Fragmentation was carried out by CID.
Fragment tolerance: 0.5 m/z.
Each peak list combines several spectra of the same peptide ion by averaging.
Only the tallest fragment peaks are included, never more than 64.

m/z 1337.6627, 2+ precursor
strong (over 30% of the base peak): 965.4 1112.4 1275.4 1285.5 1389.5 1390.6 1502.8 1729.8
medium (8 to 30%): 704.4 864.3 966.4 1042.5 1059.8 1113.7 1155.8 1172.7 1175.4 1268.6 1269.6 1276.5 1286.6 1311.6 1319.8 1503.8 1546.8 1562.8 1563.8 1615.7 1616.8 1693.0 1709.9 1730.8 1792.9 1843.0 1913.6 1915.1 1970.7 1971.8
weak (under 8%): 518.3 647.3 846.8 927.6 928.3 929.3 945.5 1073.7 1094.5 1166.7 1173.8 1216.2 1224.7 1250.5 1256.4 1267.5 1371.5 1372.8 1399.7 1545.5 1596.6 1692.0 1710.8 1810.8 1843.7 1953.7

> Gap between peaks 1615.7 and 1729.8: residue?
They sit 114.1 apart, and that matches asparagine (N) (residue mass 114.0).

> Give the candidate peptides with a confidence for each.
1) IIVTGYNALNLINYFTC[+57.0215]GEDEVR: firm, 99%

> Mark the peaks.
1389.5 (y11); 1112.4 (y9); 965.4 (y8); 1729.8 (y14); 1285.5 (b12); 1502.8 (y12); 1275.4 (y10); 1390.6 (y11 M+1); 1562.8 (b14); 864.3 (y7); 1730.8 (y14 M+1); 704.4 (y6); 1172.7 (b11); 1268.6 (b12-NH3); 1615.7 (y13); 1843.0 (y15); 1709.9 (b15); 1276.5 (y10 M+1); 1792.9 (b16-H2O); 1269.6 (b12-NH3 M+1); 1503.8 (y12 M+1); 1286.6 (b12 M+1); 1563.8 (b14 M+1); 1175.4 (y20²⁺); 966.4 (y8 M+1); 1693.0 (b15-NH3); 1155.8 (b11-NH3); 1616.8 (y13 M+1); 1913.6 (y16); 1042.5 (b10-NH3); 1059.8 (b10); 1224.7 (y21²⁺); 1371.5 (y11-H2O); 1399.7 (b13); 945.5 (b9); 1173.8 (b11 M+1); 1692.0 (b15-H2O); 1810.8 (b16); 518.3 (y4); 1094.5 (y9-H2O); 927.6 (b9-H2O); 1710.8 (b15 M+1); 928.3 (b9-NH3)